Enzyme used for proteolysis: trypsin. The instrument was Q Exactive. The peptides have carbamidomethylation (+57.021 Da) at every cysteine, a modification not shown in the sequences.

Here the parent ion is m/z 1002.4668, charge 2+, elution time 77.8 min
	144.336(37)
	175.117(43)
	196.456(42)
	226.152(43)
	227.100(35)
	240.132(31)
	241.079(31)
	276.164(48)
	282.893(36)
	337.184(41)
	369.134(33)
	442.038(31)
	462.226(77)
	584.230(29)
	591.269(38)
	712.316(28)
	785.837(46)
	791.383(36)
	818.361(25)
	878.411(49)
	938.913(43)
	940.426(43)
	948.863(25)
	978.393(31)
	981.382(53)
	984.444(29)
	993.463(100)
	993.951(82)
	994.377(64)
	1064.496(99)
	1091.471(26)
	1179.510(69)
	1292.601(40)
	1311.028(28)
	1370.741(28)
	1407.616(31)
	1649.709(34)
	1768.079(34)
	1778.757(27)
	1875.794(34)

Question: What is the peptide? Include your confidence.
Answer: KPENQDIDWSSIEGETR - 0.99

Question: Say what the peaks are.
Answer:
175.12  y1
226.15  b2
227.10  int PE
276.16  y2
337.18  b3-H2O
462.23  y4
591.27  y5
712.32  b6
791.38  y7
878.41  y8
940.43  b8
993.46  precursor-H2O++
993.95  precursor-NH3++
1064.50  y9
1179.51  y10
1292.60  y11
1407.62  y12
1649.71  y14
1778.76  y15
1875.79  y16

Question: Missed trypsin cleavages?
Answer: Zero missed sites.

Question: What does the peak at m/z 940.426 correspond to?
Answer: Peak m/z 940.426 -> b8: the first 8 residues (KPENQDID), charge 1+.